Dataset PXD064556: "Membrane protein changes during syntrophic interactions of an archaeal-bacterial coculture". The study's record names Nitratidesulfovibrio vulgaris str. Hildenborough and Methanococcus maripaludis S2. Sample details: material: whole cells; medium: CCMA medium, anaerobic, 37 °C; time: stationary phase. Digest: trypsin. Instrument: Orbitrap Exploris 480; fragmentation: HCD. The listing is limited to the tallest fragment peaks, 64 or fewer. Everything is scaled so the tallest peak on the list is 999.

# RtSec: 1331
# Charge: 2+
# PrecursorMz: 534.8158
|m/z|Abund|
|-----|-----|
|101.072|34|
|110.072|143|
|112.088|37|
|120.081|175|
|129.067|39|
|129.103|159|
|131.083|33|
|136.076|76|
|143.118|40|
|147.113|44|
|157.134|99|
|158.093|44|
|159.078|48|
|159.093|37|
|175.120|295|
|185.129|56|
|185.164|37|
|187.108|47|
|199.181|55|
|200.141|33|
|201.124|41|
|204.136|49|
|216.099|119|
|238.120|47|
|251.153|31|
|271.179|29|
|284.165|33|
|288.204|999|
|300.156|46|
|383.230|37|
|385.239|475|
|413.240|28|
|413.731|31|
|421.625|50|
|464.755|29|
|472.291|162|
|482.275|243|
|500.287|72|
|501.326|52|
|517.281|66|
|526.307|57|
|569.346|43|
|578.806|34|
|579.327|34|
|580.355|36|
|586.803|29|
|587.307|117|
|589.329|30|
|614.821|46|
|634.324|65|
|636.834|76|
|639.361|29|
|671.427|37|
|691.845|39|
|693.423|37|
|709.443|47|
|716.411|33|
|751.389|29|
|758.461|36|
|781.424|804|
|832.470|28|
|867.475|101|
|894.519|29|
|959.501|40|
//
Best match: ALDLRPDLR (almost certain, 99%)
PTMs: none
Elemental formula: C46H81N15O14
Monoisotopic mass: 1067.6087 Da
Precursor mass error: +7.8 ppm
Share of listed intensity explained: 57%
Bonds covered: 6 of 8
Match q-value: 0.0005
Stretches of unproven order: A1-L2, P6-D7
Peak assignments: 288.204 [y2] | 781.424 [b7] | 385.239 [y6 2+] | 175.120 [y1] | 482.275 [y4-H2O] | 867.475 [y7-NH3] | 157.134 [a2] | 500.287 [y4] | 526.307 [parent-NH3 2+] | 185.129 [b2] | 300.156 [b3] | 158.093 [y1-NH3] | 569.346 [b5] | 112.088 [immonium R-NH3] | 271.179 [y2-NH3] | 639.361 [y5-NH3] | 413.240 [b4]